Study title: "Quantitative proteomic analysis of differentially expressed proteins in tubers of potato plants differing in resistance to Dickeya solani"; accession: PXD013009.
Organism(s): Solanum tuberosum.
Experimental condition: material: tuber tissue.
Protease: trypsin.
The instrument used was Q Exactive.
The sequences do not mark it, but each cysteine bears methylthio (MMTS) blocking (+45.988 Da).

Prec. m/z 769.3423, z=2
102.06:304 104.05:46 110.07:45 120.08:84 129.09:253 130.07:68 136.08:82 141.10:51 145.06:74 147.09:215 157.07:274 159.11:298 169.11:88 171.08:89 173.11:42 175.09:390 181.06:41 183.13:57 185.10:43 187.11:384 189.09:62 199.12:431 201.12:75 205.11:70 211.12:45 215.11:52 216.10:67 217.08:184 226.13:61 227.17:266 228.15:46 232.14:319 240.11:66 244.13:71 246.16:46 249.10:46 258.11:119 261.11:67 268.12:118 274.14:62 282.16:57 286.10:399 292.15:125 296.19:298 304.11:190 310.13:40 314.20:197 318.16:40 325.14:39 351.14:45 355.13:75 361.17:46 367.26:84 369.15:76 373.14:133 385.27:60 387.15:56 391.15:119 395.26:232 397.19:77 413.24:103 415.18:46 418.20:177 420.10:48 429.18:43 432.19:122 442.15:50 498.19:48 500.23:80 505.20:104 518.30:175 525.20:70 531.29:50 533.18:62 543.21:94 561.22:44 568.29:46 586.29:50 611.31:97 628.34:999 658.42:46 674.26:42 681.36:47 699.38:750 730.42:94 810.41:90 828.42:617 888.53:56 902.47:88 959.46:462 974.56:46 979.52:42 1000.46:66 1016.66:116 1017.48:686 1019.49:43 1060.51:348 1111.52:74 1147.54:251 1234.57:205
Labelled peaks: [(232.14, "y2 +GR"), (418.20, "y4 +GE"), (531.29, "y5 +L"), (628.34, "y6 +P"), (699.38, "y7 +A"), (828.42, "y8 +E"), (959.46, "y9 +M"), (1060.51, "y10 +T"), (1147.54, "y11 +S"), (1234.57, "y12 +S"), (304.11, "b3 +SSE"), (391.15, "b4 +S"), (215.11, "y2-NH3"), (611.31, "y6-NH3"), (681.36, "y7-H2O"), (810.41, "y8-H2O"), (286.10, "b3-H2O"), (373.14, "b4-H2O"), (561.22, "b6-H2O"), (429.18, "MEAP internal"), (102.06, "immonium E"), (104.05, "immonium M")]
Best hit: SSESSTMEAPLGEGR (0.99)
PTMs: none; Molecular formula: C60H100N18O27S; Share of listed intensity explained: 40%; Bond coverage: 10 of 14; Protein's organism: Solanum tuberosum; Order not shown by the fragments: S1-E3, G12-E13, G14-R15